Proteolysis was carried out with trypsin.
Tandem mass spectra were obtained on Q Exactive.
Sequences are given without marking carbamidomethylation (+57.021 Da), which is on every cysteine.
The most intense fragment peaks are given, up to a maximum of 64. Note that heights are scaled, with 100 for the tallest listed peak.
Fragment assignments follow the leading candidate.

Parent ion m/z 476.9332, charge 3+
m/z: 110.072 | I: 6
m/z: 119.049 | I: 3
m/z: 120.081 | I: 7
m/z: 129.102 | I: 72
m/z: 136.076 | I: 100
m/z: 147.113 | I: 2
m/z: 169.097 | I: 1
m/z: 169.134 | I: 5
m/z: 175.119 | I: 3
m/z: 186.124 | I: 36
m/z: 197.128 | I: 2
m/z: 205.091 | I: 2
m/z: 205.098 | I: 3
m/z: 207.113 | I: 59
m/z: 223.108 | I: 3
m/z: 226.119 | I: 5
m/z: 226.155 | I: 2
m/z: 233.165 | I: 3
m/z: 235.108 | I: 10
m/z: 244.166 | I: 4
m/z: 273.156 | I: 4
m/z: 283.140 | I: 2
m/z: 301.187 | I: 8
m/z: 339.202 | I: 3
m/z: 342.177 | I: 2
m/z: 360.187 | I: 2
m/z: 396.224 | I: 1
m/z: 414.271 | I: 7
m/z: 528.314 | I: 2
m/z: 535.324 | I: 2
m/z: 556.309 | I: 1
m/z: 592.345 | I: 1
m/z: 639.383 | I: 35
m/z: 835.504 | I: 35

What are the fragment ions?
129.102 is y1-H2O | 136.076 is imm Y | 147.113 is y1 | 169.134 is internal PV-CO | 186.124 is internal GK | 197.128 is internal PV | 207.113 is a2 | 226.119 is internal PQ | 226.155 is y2-H2O | 235.108 is b2 | 244.166 is y2 | 273.156 is internal SGK | 301.187 is y3 | 339.202 is internal PQL | 360.187 is internal SSGK | 396.224 is internal PQLG | 414.271 is y4 | 535.324 is internal PVPQL | 592.345 is internal PVPQLG | 639.383 is y6 | 835.504 is y8

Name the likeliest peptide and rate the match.
AYSSGKPVPQLGPK (prob. 99%)

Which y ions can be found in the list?
y1, y2, y3, y4, y6 and y8.

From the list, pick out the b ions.
b2.

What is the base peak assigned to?
mz=136.076; ion=imm Y; description=the immonium ion of tyrosine

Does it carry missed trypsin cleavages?
No missed cleavages.